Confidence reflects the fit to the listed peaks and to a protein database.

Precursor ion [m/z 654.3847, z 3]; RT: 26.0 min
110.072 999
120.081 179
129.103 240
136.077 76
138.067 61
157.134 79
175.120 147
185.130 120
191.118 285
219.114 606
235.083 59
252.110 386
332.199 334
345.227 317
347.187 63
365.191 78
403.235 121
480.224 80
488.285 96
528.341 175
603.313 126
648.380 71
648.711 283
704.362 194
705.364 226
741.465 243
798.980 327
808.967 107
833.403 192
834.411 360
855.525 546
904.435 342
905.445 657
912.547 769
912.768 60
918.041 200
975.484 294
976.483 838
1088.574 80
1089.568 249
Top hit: HNIDLVVDRLVVKDGIR
Est. probability: 90%
Mods: none
Chemical formula: C86H149N27O25
Theoretical neutral mass: 1960.1218 Da
Backbone bonds with an ion: 7 of 16
Order not shown by the fragments: L5-D8, R9-D14, G15-I16
Matched peaks:
110.072 999 immonium H
120.081 179 unassigned
129.103 240 unassigned
136.077 76 unassigned
138.067 61 unassigned
157.134 79 unassigned
175.120 147 y1
185.130 120 unassigned
191.118 285 unassigned
219.114 606 unassigned
235.083 59 b2-NH3
252.110 386 b2
332.199 334 unassigned
345.227 317 y3
347.187 63 b3-H2O
365.191 78 b3
403.235 121 unassigned
480.224 80 b4
488.285 96 unassigned
528.341 175 y9^2
603.313 126 unassigned
648.380 71 p-H2O^3
648.711 283 p-NH3^3
704.362 194 unassigned
705.364 226 unassigned
741.465 243 y13^2
798.980 327 y14^2
808.967 107 b14^2
833.403 192 unassigned
834.411 360 unassigned
855.525 546 y15^2
904.435 342 unassigned
905.445 657 unassigned
912.547 769 y16^2
912.768 60 unassigned
918.041 200 unassigned
975.484 294 unassigned
976.483 838 unassigned
1088.574 80 unassigned
1089.568 249 unassigned
Probably mixed in: AFLAAETDEALR, 2+, precursor 653.84. Ions: b2 219.114, b3 332.199, b4 403.235, y4 488.285, y5 603.313, b7 704.362, y7 833.403, y9 975.484

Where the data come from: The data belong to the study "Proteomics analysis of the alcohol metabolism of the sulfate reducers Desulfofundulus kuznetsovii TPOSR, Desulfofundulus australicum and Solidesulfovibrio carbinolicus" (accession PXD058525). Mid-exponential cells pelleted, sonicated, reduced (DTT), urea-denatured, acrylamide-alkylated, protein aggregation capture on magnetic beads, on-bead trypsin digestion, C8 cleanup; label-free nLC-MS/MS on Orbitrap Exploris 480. Recorded for this sample: material: cells; genotype: wild type; treatment: electron donor: ethanol; dose: 20 mM; medium: sulfate basal medium with cobalt and vitamin B12; time: mid-exponential phase. The digestion used trypsin. Data were collected with HCD fragmentation on Orbitrap Exploris 480.